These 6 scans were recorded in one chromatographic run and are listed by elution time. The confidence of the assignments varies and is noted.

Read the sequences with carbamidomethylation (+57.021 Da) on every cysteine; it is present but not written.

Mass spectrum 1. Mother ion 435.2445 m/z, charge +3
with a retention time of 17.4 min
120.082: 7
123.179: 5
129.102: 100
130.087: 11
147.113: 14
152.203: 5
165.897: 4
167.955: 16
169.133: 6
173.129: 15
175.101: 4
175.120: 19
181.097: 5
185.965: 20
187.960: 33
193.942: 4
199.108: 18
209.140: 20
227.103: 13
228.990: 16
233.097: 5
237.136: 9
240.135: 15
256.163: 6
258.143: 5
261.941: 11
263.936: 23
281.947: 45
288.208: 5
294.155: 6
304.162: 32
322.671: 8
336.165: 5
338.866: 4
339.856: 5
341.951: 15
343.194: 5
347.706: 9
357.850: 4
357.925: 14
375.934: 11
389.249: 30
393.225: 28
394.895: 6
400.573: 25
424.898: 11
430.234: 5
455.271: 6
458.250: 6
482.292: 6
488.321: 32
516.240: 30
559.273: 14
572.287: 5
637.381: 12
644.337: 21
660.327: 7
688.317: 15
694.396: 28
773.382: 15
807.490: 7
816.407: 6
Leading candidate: KEASE(me)EKVTIR
Reliability: 40%
Other candidates: KE(me)ASEEKVTIR (prob. 30%); KEASEE(me)KVTIR (prob. 5%)
The doubt is over which residue is modified.
Assignments, taking the likeliest candidate: 175.120 [y1], 240.135 [b2-H2O], 258.143 [b2], 288.208 [y2], 389.249 [y3], 458.250 [b8²⁺], 488.321 [y4], 559.273 [b5], 660.327 [a6], 688.317 [b6], 816.407 [b7]

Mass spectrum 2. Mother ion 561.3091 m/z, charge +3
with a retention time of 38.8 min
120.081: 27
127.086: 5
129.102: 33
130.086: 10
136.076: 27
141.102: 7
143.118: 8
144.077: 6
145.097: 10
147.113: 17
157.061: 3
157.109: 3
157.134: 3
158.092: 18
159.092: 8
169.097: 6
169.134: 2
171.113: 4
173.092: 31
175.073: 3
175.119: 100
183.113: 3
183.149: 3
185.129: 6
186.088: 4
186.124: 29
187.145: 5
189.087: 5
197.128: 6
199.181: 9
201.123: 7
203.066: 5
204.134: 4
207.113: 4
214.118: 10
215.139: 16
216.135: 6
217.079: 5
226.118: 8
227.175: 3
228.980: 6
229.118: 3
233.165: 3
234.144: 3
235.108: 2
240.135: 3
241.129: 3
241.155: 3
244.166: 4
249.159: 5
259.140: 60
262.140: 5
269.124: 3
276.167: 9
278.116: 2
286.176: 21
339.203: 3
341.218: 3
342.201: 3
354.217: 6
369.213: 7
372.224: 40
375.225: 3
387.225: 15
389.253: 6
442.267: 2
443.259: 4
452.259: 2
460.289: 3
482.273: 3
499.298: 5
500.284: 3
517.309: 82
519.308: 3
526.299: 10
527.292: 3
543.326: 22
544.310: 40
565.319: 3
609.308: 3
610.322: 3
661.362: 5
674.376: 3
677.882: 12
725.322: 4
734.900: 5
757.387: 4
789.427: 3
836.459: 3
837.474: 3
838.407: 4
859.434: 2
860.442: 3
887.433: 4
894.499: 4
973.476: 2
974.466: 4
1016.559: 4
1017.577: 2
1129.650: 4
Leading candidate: NVNPQLAEK(me)AVELDK
Reliability: 30%
Other candidates: NVNPQLAE(me)KAVELDK (prob. 10%)
The doubt is over which residue is modified.
Assignments, taking the likeliest candidate: 129.102 [y1-H2O], 130.086 [y1-NH3], 147.113 [y1], 186.124 [a2], 214.118 [b2], 262.140 [y2], 375.225 [y3], 452.259 [y12³⁺], 565.319 [y10²⁺], 674.376 [y6], 677.882 [y12²⁺], 734.900 [y13²⁺], 1016.559 [y9], 1129.650 [y10]

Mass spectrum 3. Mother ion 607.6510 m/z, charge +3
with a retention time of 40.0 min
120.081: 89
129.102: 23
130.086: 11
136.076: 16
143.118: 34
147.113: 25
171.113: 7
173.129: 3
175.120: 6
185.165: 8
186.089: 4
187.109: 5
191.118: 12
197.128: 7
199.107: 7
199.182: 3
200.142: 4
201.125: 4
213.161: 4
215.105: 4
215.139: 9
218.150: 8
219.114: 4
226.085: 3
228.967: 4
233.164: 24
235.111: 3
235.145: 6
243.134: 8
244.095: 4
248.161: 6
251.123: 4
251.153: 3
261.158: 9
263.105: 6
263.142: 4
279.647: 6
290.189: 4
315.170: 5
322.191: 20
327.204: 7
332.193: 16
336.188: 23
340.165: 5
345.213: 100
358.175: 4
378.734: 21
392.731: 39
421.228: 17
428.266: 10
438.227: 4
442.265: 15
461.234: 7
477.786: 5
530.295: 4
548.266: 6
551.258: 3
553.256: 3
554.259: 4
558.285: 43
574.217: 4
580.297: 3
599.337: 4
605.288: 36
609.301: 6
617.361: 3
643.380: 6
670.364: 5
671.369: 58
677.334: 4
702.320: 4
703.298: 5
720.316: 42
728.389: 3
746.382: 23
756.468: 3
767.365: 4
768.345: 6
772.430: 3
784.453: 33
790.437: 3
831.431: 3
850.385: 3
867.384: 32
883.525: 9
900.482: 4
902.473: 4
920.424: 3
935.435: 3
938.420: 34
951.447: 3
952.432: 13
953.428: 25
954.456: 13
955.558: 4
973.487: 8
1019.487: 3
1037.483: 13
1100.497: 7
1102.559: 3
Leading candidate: MFK(me)HILVAFDGSENAK
Reliability: 85%
Mods: methylation on K3
Chemical formula: C83H129N21O23S
Intensity explained: 58%
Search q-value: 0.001
Assignments: 120.081 [imm F], 129.102 [y1-H2O], 130.086 [y1-NH3], 143.118 [int(VA-CO)], 147.113 [y1], 171.113 [int(VA)], 185.165 [int(LV-CO)], 186.089 [int(NA)], 191.118 [int(AF-CO)], 201.125 [y2-NH3], 213.161 [int(LV)], 218.150 [y2], 219.114 [int(AF)], 244.095 [int(EN)], 251.123 [a2], 251.153 [int(HI)], 263.105 [int(FD)], 279.647 [b4²⁺], 290.189 [int(FK(me))], 332.193 [y3], 336.188 [b5²⁺], 392.731 [b6²⁺], 421.228 [b3], 442.265 [b7²⁺], 461.234 [y4], 477.786 [b8²⁺], 548.266 [y5], 558.285 [b4], 605.288 [y6], 671.369 [b5], 720.316 [y7], 784.453 [b6], 867.384 [y8], 883.525 [b7], 938.420 [y9], 1019.487 [y10-H2O], 1037.483 [y10]

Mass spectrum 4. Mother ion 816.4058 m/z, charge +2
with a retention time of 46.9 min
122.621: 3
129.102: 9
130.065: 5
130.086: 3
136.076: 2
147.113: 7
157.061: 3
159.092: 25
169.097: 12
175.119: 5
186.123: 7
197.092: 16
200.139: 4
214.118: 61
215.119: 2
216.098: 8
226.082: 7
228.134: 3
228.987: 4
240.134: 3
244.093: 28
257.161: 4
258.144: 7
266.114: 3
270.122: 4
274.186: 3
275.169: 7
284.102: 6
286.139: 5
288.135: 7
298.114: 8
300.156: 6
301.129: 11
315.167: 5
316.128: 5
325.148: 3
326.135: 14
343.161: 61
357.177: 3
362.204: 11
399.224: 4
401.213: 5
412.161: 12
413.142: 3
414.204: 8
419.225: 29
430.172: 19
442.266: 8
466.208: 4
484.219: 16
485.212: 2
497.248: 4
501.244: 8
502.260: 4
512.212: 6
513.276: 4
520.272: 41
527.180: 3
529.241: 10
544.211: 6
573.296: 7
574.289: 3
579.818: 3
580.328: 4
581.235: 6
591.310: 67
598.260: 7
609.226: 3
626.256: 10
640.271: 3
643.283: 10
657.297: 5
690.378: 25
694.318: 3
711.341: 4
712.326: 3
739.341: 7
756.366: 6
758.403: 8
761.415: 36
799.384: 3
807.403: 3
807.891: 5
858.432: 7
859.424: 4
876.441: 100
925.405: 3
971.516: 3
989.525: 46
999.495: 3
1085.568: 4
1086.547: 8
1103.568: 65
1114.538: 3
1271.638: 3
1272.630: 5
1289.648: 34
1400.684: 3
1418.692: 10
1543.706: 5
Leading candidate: unassigned

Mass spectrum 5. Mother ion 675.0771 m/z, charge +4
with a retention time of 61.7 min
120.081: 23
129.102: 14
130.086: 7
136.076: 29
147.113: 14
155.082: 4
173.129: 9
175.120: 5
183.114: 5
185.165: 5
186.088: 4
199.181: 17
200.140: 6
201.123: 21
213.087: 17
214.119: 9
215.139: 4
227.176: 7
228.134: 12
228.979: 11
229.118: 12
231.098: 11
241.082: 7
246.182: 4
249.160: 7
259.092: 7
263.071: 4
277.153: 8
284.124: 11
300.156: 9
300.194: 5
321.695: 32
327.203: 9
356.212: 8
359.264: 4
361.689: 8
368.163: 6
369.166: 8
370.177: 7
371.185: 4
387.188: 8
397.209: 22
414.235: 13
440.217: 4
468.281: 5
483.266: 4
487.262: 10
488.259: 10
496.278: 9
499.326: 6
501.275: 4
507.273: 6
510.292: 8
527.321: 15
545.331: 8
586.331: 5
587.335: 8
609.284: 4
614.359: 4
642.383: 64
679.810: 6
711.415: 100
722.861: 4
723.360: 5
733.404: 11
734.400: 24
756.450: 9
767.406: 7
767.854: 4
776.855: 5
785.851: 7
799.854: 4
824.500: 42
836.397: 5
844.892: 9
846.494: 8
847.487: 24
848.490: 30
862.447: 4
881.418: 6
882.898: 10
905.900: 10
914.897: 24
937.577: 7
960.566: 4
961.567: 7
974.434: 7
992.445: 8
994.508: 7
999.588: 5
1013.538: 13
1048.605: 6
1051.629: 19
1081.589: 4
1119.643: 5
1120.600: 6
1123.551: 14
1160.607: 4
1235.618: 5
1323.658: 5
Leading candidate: EEPFK(fo)DFAKDM(ox)FSPDLNPGELVK
Reliability: 25%
Assignments: 120.081 [imm F], 129.102 [y1-H2O], 130.086 [y1-NH3], 147.113 [y1], 231.098 [a2], 241.082 [b2-H2O], 246.182 [y2], 259.092 [b2], 284.124 [int(PGE)], 300.156 [int(GEL)], 321.695 [y6²⁺], 359.264 [y3], 397.209 [int(PGEL)], 440.217 [int(PDLN)], 496.278 [int(PGELV)], 527.321 [y5-H2O], 545.331 [y5], 609.284 [b10-H2O²⁺], 642.383 [y6], 722.861 [y13-H2O²⁺], 723.360 [y13-NH3²⁺], 799.854 [b13-H2O²⁺], 914.897 [b15²⁺], 974.434 [b8-H2O], 992.445 [b8], 1081.589 [y10]

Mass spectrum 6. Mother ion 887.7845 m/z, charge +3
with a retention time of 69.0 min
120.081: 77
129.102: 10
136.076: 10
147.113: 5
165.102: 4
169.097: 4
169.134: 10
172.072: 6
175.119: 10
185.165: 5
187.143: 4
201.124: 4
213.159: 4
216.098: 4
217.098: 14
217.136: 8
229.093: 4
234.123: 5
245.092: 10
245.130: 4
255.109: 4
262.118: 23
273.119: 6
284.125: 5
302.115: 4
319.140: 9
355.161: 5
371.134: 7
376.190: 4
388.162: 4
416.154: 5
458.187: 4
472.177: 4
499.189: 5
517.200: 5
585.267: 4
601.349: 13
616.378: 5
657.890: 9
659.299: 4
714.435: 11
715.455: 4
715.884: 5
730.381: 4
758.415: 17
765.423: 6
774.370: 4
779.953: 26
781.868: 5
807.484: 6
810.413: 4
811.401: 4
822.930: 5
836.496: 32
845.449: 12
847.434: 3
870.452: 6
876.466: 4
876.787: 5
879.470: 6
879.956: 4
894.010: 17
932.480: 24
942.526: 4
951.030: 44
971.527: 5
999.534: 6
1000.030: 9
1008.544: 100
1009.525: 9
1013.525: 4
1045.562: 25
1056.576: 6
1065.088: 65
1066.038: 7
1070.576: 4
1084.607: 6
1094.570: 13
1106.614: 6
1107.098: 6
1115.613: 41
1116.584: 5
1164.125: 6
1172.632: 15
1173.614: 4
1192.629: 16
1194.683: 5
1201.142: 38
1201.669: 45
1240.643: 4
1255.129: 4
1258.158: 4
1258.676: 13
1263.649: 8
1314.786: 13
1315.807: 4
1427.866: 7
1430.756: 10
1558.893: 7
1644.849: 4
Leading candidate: LMGGNPADFLDVGGGADTEKVASAVIR selected as M+1
Reliability: 85%
Mods: none
Chemical formula: C114H186N32O39S
Intensity explained: 15%
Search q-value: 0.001
Assignments: 120.081 [imm F], 175.119 [y1], 217.136 [a2], 245.130 [b2], 616.378 [y6], 715.455 [y7], 715.884 [y15²⁺], 765.423 [y16²⁺], 822.930 [y17²⁺], 870.452 [y18-H2O²⁺], 879.470 [y18²⁺], 1094.570 [y22²⁺], 1430.756 [y15], 1644.849 [y17]

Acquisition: Experimental condition: organism: Metallosphaera javensis and Candidatus Micrarchaeota ARM-1; material: whole cells; treatment: co-culture with symbiont ARM-1. enzyme=trypsin. Run on Orbitrap Exploris 480, fragmented with HCD.